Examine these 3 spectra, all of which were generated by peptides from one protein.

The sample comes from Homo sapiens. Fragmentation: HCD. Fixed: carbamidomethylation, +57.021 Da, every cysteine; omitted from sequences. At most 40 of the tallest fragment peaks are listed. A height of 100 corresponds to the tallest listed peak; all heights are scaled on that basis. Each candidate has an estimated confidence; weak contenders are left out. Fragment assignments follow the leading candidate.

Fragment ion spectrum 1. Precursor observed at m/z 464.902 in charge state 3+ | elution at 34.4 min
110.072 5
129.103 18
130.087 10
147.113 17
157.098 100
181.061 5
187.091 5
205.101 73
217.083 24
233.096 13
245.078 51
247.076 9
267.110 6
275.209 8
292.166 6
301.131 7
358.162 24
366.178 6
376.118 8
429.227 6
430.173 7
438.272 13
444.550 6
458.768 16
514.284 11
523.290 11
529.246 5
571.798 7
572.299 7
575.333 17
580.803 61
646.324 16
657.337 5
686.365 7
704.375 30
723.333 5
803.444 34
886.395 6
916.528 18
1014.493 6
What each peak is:
147.11  y1
275.21  y2
438.27  y3
575.33  y4
704.38  y5
803.44  y6
916.53  y7
458.77  y7++
523.29  y8++
580.80  y9++
646.32  y10++
233.10  b2
129.10  y1-H2O
130.09  y1-NH3
686.37  y5-H2O
514.28  y8-H2O++
571.80  y9-H2O++
205.10  a2
217.08  internal DE-CO
245.08  internal DE
247.08  internal MD
267.11  internal EH
292.17  internal YK
301.13  internal HY
358.16  internal DEL
366.18  internal VEH
376.12  internal MDE
429.23  internal HYK
430.17  internal EHY
529.25  internal VEHY
110.07  imm H
572.30  y9-H2O++ isotope
Rank 1: TMDELVEHYKK (confidence 99%)

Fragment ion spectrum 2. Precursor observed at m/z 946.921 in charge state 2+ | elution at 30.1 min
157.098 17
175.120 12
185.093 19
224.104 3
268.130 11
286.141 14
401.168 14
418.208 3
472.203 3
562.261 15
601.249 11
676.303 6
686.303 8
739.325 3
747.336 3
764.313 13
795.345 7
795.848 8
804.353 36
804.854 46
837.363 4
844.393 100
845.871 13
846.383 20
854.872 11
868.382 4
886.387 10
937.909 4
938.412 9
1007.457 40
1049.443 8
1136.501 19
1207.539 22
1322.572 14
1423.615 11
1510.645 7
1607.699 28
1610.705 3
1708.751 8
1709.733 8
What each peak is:
175.12  y1
418.21  y4
562.26  y6
676.30  y7
747.34  y8
844.39  y9
1007.46  y10
1136.50  y11
1207.54  y12
1322.57  y13
1423.62  y14
1510.65  y15
1607.70  y16
804.35  y16++
1708.75  y17
854.87  y17++
185.09  b2
286.14  b3
686.30  b7
886.39  b9
1049.44  b10
795.35  y16-H2O++
795.85  y16-NH3++
845.87  y17-H2O++
268.13  b3-H2O
739.33  b8-H2O
157.10  a2
937.91  prec-H2O++
938.41  prec-NH3++
401.17  internal PSTD
472.20  internal PSTDA
601.25  internal PSTDAE
804.85  y16++ isotope
Rank 1: SPTPSTDAEYPANGSGADR (confidence 99%)

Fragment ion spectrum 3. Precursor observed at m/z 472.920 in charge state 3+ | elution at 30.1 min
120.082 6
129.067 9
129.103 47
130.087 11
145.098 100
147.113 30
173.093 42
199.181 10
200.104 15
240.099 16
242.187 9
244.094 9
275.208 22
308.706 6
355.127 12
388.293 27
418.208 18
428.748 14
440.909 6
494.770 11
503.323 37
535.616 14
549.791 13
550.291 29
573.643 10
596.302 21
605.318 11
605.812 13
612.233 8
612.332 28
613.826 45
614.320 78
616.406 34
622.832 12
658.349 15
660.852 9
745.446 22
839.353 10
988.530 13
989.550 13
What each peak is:
147.11  y1
275.21  y2
388.29  y3
503.32  y4
616.41  y5
308.71  y5++
745.45  y6
988.53  y8
494.77  y8++
622.83  y10++
658.35  y11++
173.09  b2
129.10  y1-H2O
130.09  y1-NH3
428.75  y7-NH3++
549.79  y9-H2O++
550.29  y9-NH3++
613.83  y10-H2O++
614.32  y10-NH3++
145.10  a2
200.10  internal AQ
242.19  internal IK
244.09  internal QD
Rank 1: TAQQDQELDIKK (confidence 99%)

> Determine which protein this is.
Cytoplasmic protein NCK2 (NCK2, O43639).

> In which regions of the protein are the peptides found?
TAQQDQELDIKK (14-25), SPTPSTDAEYPANGSGADR (90-108), TMDELVEHYKK (351-361).

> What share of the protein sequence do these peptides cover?
Of 380 residues, they cover 42 (11%).